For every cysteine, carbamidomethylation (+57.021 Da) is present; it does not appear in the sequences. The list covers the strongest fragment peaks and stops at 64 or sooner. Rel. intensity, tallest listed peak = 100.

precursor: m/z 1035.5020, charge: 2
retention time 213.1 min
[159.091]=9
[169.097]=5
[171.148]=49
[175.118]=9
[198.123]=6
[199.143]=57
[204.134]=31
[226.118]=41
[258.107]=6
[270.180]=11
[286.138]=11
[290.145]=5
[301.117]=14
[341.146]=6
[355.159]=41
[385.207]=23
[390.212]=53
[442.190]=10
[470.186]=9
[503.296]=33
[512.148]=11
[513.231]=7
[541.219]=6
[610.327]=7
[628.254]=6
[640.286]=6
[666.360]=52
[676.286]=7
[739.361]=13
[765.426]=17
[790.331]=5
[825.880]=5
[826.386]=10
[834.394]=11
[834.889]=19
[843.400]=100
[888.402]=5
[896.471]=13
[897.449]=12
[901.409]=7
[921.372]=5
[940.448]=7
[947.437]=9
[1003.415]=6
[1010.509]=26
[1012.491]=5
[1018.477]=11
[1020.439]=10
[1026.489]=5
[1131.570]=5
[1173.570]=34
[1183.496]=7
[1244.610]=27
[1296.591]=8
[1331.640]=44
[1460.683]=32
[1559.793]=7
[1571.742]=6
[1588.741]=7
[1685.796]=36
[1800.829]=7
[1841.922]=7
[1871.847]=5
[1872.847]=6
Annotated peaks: no ion series assigned
Potential peptides: no peptide assigned

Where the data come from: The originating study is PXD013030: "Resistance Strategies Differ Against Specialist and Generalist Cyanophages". Experimental condition: organism: Synechococcus; treatment: cyanophage infection. The protease here was trypsin. Spectra were acquired by HCD fragmentation; the instrument was Q Exactive.